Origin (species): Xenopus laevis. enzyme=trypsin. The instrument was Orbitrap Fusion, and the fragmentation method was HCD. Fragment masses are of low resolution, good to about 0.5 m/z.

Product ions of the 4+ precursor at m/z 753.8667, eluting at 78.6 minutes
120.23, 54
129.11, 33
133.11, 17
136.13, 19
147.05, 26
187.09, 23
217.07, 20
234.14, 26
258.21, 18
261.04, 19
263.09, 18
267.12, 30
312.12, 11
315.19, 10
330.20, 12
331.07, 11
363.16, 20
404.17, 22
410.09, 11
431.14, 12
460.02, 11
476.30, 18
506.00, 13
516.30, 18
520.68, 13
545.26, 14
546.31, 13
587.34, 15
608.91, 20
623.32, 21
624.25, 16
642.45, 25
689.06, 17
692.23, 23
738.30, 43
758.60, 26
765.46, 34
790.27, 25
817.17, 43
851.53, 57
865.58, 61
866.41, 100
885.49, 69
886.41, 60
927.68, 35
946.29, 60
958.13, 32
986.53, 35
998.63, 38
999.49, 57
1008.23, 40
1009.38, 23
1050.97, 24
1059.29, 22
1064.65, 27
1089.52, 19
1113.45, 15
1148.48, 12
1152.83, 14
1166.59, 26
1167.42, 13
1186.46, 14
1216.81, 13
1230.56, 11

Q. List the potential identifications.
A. TRAEEDDELTSARPSAPSTLFDFLESK
Confidence in the match: near certain

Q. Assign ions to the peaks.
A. {"Imm-F": 120.23, "y1-18": 129.11, "y1": 147.05, "y2-17": 217.07, "y2": 234.14, "b2": 258.21, "b3-17 or y5(2+)": 312.12, "y3": 363.16, "y4": 476.30, "b5": 587.34, "y5": 623.32, "y11(2+)": 642.45, "y6": 738.30, "b7": 817.17, "b16(2+)": 865.58, "y7": 885.49, "b8": 946.29, "y8": 998.63, "b19(2+)": 1008.23, "b9": 1059.29, "b20(2+)": 1064.65, "y10": 1186.46}

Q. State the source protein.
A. Survival of motor neuron-related-splicing factor 30 (XELAEV_18015741mg, A0A974DJS1), residues 351 to 377.

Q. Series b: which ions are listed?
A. b2, b5, b7, b8, b9, b16, b19 and b20.

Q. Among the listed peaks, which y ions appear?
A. y1, y2, y3, y4, y5, y6, y7, y8, y10 and y11.

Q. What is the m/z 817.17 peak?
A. m/z 817.17 represents b7, namely the first 7 residues (TRAEEDD), charge 1+.